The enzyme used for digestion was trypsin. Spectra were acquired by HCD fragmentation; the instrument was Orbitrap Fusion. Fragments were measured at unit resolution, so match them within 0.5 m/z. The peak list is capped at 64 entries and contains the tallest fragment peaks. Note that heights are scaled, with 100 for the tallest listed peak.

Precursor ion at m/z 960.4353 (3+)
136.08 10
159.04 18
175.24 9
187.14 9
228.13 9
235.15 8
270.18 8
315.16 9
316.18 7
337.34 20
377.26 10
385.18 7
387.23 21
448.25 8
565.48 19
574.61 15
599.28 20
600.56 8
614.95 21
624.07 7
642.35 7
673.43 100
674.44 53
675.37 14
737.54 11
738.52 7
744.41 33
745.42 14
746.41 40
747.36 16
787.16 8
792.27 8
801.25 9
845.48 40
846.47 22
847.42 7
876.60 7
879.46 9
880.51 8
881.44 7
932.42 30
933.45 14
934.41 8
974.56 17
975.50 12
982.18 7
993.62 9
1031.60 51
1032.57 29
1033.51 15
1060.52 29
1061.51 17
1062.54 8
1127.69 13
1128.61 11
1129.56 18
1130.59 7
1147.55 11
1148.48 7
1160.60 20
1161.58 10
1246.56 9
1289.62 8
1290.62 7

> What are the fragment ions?
y1: 175.24
y3: 377.26
y4: 448.25
y6: 673.43
y6^2: 337.34
y7: 744.41
y8: 845.48
y9: 974.56
y10: 1031.60
y11: 1160.60
y12: 1289.62
b3: 387.23
b5: 599.28
b7: 932.42
b8: 1060.52
b9: 1147.55
b9^2: 574.61
b10: 1246.56
b10^2: 624.07
b9-H2O: 1129.56
b13-H2O^2: 737.54
b14-H2O^2: 787.16
b6 or b13^2: 746.41
W immonium: 159.04
y6 13C: 674.44
y7 13C: 745.42
y8 13C: 846.47
b7 13C: 933.45
y9 13C: 975.50
y10 13C: 1032.57
b8 13C: 1061.51
b9 13C: 1148.48
y11 13C: 1161.58
y12 13C: 1290.62

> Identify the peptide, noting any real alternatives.
RDDPDFWQSVTGSVEEGETAPQAAMR
Probability correct: 99%